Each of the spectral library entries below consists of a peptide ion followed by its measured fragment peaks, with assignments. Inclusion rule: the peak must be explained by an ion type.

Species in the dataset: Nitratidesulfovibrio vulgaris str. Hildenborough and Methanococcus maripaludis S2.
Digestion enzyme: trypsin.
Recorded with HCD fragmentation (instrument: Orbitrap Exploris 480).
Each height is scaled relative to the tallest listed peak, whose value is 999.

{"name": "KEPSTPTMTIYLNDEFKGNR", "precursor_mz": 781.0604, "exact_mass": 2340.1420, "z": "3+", "mzs": [136.076, 240.135, 258.146, 268.130, 286.140, 346.184, 474.279, 478.232, 543.279, 546.778, 621.349, 628.311, 695.345, 735.373, 750.390, 865.417, 899.949, 950.468, 955.454, 962.436, 973.468, 979.462, 993.989, 1034.006, 1042.519, 1086.552, 1092.545, 1255.610, 1368.686, 1469.749], "intensities": [440, 887, 224, 298, 168, 352, 205, 177, 177, 212, 273, 488, 330, 168, 336, 277, 999, 220, 206, 169, 271, 951, 164, 193, 960, 313, 597, 840, 215, 221], "assignment": ["imm. Y", "b2-H2O", "b2", "int(PST-H2O)", "int(PST)", "y3", "y4", "b9-H2O^2", "b5", "y9^2", "y5", "y10^2", "y18^3", "y12^2", "y6", "y7", "y15^2", "y16^2", "b9-H2O", "y8-NH3", "b9", "y8", "y17^2", "y18-NH3^2", "y18^2", "b10", "y9", "y10", "y11", "y12"]}
Certainty: 99%

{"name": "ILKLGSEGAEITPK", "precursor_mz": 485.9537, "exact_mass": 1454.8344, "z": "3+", "mzs": [102.055, 129.102, 147.113, 199.181, 226.156, 227.176, 242.187, 244.166, 345.214, 355.271, 440.289, 458.297, 569.333, 587.341, 606.337, 615.342, 658.379, 662.882, 671.885, 715.401, 798.475, 931.477, 988.497, 998.555, 1101.582], "intensities": [102, 999, 100, 427, 112, 145, 227, 866, 298, 87, 82, 212, 87, 326, 163, 814, 124, 123, 624, 373, 81, 88, 382, 87, 514], "assignment": ["imm. E", "y1-H2O", "y1", "a2", "y2-H2O", "b2", "int(LK)", "y2", "y3", "b3", "y4-H2O", "y4", "y5-H2O", "y5", "y12-H2O^2", "y12^2", "y6", "y13-H2O^2", "y13^2", "y7", "b8", "y9", "y10", "b10", "y11"]}
Certainty: 99%

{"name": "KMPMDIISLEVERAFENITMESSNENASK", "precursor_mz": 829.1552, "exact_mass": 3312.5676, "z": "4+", "mzs": [102.056, 104.053, 120.082, 129.102, 205.101, 233.095, 234.146, 260.145, 419.226, 457.212, 548.269, 662.314, 716.347, 740.050, 740.379, 749.345, 807.430, 836.377, 880.961, 898.458, 945.481, 965.419, 1002.505, 1029.552, 1059.050, 1059.546, 1096.460, 1100.570, 1109.575, 1197.514], "intensities": [128, 314, 109, 500, 140, 137, 134, 90, 132, 116, 115, 178, 135, 115, 210, 400, 125, 763, 187, 91, 371, 681, 999, 103, 301, 433, 462, 355, 328, 300], "assignment": ["imm. E", "imm. M", "imm. F", "y1-H2O", "int(TM-CO)", "int(TM)", "y2", "b2", "y4", "int(PMDI)", "y5", "y6", "b6", "b19^3", "b19^3 iso1", "y7", "b14^2", "y8", "b15^2", "b8-H2O", "b16^2", "y9", "b17^2", "b9", "b18^2", "b18^2 iso1", "y10", "b19-H2O^2", "b19^2", "y11"]}
Certainty: 99%

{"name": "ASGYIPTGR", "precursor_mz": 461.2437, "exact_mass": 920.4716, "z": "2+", "mzs": [131.082, 136.076, 141.067, 159.077, 175.120, 193.098, 198.088, 215.625, 216.099, 221.093, 272.168, 308.126, 351.168, 361.154, 379.163, 412.231, 413.216, 421.207, 430.243, 464.253, 492.251, 543.328, 706.391, 763.413, 850.443], "intensities": [99, 163, 21, 85, 21, 64, 82, 38, 33, 33, 20, 97, 198, 20, 90, 21, 59, 20, 999, 44, 33, 286, 75, 326, 52], "assignment": ["a2", "imm. Y", "b2-H2O", "b2", "y1", "int(GY-CO)", "b3-H2O", "y4^2", "b3", "int(GY)", "y5^2", "int(SGY)", "a4", "b4-H2O", "b4", "y4-H2O", "y4-NH3", "int(SGYI)", "y4", "a5", "b5", "y5", "y6", "y7", "y8"]}
Certainty: 99%

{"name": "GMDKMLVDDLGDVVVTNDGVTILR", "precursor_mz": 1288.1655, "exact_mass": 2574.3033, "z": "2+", "mzs": [175.119, 244.130, 288.203, 432.192, 502.337, 563.233, 658.427, 676.318, 747.392, 775.386, 887.497, 890.413, 988.546, 1005.440, 1087.615, 1118.524, 1186.683, 1279.656, 1285.748, 1290.568, 1389.641, 1400.775, 1457.803, 1488.716, 1570.881, 1587.778, 1588.775, 1685.921, 1800.945, 1900.015], "intensities": [237, 318, 146, 321, 263, 707, 999, 934, 143, 985, 258, 460, 849, 384, 753, 374, 602, 415, 515, 272, 236, 212, 854, 214, 346, 143, 160, 279, 491, 212], "assignment": ["y1", "int(DK)", "y2", "b4", "y4", "b5", "y6", "b6", "a7", "b7", "y8", "b8", "y9", "b9", "y10", "b10", "y11", "precursor-NH3^2", "y12", "b12", "b13", "y13", "y14", "b14", "y15", "b15", "b15 iso1", "y16", "y17", "y18"]}
Certainty: 99%

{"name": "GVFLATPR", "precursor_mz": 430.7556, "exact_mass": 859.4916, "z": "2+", "mzs": [120.081, 129.102, 157.098, 157.134, 175.119, 185.129, 233.165, 255.145, 261.160, 272.172, 304.166, 373.221, 421.751, 426.247, 444.258, 539.331, 557.342, 686.393, 704.411], "intensities": [865, 598, 154, 73, 50, 27, 337, 100, 111, 66, 188, 165, 58, 139, 999, 34, 605, 26, 526], "assignment": ["imm. F", "a2", "b2", "int(LA-CO)", "y1", "int(LA)", "int(FL-CO)", "y2-NH3", "int(FL)", "y2", "b3", "y3", "precursor-H2O^2", "y4-H2O", "y4", "y5-H2O", "y5", "b7", "y6"]}
Certainty: 99%